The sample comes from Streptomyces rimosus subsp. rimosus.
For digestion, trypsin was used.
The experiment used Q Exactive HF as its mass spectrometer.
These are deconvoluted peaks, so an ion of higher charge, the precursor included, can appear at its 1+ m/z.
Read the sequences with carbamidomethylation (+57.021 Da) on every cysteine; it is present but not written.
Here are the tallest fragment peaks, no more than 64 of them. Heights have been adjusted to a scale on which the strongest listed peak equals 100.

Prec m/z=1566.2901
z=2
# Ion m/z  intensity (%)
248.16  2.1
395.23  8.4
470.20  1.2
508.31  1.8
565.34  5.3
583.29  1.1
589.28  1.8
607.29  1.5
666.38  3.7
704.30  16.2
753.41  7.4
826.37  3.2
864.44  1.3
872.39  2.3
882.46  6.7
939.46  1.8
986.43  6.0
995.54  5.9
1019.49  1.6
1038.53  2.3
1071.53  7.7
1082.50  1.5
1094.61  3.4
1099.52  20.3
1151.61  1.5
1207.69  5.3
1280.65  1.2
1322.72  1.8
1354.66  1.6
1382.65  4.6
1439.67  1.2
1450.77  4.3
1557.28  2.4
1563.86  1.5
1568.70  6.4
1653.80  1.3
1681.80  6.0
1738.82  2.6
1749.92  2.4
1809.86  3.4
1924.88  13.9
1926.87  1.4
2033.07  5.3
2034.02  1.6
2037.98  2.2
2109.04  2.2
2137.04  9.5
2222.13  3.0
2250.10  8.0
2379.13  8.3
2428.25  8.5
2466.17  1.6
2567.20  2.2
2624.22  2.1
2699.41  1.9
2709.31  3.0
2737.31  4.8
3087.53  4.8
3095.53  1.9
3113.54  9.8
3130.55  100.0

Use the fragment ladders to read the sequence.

With m/z 1566.2901 and charge 2+, the precursor has a neutral mass of 3130.566 Da.

y ladder from the C-terminus, baseline water + proton = 19.018:
y2 248.16: +229.14 = a gap that could be K + T
y3 395.23: +147.07 = F
y4 508.31: +113.08 = L/I
y5 565.34: +57.03 = G
y6 666.38: +101.04 = T
y7 753.41: +87.03 = S
y8 882.46: +129.05 = E
y9 995.54: +113.08 = L/I
y10 1094.61: +99.07 = V
y11 1207.69: +113.08 = L/I
y12 1322.72: +115.03 = D
y ion 1450.77: +128.05 = a gap that could be Q, or A + G
y ion 1563.86: +113.09 = L/I
y ion 1749.92: +186.06 = a gap that could be W, or A + D, or E + G
y ion 2033.07: +283.15 = a gap that could be P + W
y ion 2699.41: +666.34 = an open gap
Last y ion to whole peptide (MH+): 432.16 = an open gap

b ions in order from the N-terminus, measured from a proton (1.007):
b ion 589.28: +588.27 = an open gap
b ion 704.30: +115.02 = D
b ion 872.39: +168.09 = a gap that could be A + P
b ion 986.43: +114.04 = N
b ion 1099.52: +113.09 = L/I
b ion 1382.65: +283.13 = a gap that could be P + W
b ion 1439.67: +57.02 = G
b ion 1568.70: +129.03 = E
b ion 1681.80: +113.10 = L/I
b ion 1738.82: +57.02 = G
b ion 1809.86: +71.04 = A
b ion 1924.88: +115.02 = D
b ion 2037.98: +113.10 = L/I
b ion 2137.04: +99.06 = V

Given the precursor mass, the b ion at 589.28 and the y ion at 2699.41 break bonds that are 156.11 apart: R

Together the steps give [gap 432.16]RD[gap 168.09]NL[gap 283.13]GELGADLVLESTGLF[gap 229.14], with each open stretch written as its mass. Any L could be I.

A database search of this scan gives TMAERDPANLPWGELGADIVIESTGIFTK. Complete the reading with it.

432.16 Da is TMAE, whose residues add up to 432.168.
168.09 Da is PA, whose residues add up to 168.090.
283.13 Da is PW, whose residues add up to 283.132.
229.14 Da is TK, whose residues add up to 229.143.
Calculated mass 3130.565 Da; observed 3130.566 Da.

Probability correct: 99%
Fragment annotation: 248.16 (y2), 395.23 (y3), 470.20 (int PWGE), 508.31 (y4), 565.34 (y5), 583.29 (int PWGEL), 589.28 (b5), 666.38 (y6), 704.30 (b6), 753.41 (y7), 864.44 (y8-H2O), 872.39 (b8), 882.46 (y8), 986.43 (b9), 995.54 (y9), 1019.49 (b19++), 1071.53 (a10), 1082.50 (b10-NH3), 1094.61 (y10), 1099.52 (b10), 1207.69 (y11), 1322.72 (y12), 1354.66 (a12), 1382.65 (b12), 1439.67 (b13), 1450.77 (y14), 1557.28 (precursor-H2O++), 1563.86 (y15), 1568.70 (b14), 1653.80 (a15), 1681.80 (b15), 1738.82 (b16), 1749.92 (y17), 1809.86 (b17), 1924.88 (b18), 2033.07 (y19), 2037.98 (b19), 2109.04 (a20), 2137.04 (b20), 2699.41 (y25)